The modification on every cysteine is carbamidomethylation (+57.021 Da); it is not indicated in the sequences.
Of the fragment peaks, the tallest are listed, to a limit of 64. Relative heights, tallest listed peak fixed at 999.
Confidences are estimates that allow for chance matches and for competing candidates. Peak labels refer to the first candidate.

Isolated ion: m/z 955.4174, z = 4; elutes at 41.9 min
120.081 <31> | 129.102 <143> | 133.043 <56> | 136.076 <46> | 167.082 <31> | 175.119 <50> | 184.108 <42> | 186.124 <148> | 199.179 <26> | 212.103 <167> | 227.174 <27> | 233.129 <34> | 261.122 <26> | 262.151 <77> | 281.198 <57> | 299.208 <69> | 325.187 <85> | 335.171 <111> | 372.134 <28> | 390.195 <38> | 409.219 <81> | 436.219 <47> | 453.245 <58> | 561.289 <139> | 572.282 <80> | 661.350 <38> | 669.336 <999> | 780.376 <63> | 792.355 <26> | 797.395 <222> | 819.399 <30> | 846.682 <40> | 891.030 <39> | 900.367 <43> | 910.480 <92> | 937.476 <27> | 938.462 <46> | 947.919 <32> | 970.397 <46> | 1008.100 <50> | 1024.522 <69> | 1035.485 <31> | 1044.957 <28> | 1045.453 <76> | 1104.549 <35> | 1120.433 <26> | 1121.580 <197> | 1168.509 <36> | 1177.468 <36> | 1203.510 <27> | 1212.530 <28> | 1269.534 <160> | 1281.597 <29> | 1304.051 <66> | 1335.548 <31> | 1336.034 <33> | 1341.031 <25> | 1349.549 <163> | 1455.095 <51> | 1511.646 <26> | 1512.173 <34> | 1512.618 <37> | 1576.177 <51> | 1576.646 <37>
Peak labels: 120.081 = F immonium; 133.043 = C(cam) immonium; 136.076 = Y immonium; 175.119 = y1; 184.108 = int PN-CO; 186.124 = b2; 212.103 = int PN; 233.129 = int PY-CO; 261.122 = int PY; 262.151 = y2; 281.198 = b3-H2O; 299.208 = b3; 325.187 = int PNL; 335.171 = y5++; 372.134 = int CPN; 390.195 = y6-H2O++; 409.219 = y3; 453.245 = int PNLQ; 561.289 = y9++; 572.282 = y4; 669.336 = y5; 780.376 = y6-NH3; 797.395 = y6; 846.682 = b21+++; 910.480 = y7; 970.397 = b24+++; 1008.100 = b25+++; 1024.522 = y8; 1044.957 = b17++; 1104.549 = y9-NH3; 1121.580 = y9; 1168.509 = b19++; 1203.510 = b20-NH3++; 1269.534 = b21++; 1281.597 = y10; 1341.031 = b22-NH3++; 1349.549 = b22++; 1455.095 = b24++; 1511.646 = b25++
Peptide candidates: {"GKITFYEDRGFQGHCYECSSDCPNLQPYFSR": "90%"}
Modified residues: only the fixed ones
Calculated monoisotopic mass: 3817.6348 Da
Matched intensity: 78%
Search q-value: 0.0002
Source protein: Gamma-crystallin B (CRYGB, P02526)
Taxon: Bos taurus
Observed mass: 3817.640 Da

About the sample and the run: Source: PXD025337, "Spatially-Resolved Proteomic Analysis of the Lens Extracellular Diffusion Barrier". Sample species: Bos taurus. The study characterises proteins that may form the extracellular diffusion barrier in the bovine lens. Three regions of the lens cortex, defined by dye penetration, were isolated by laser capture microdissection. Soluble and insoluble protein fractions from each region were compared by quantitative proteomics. Conditions of this sample: material: lens cortex (laser capture microdissected). Proteolytic enzyme: trypsin. Fragment spectra were generated by HCD and measured on Q Exactive Plus.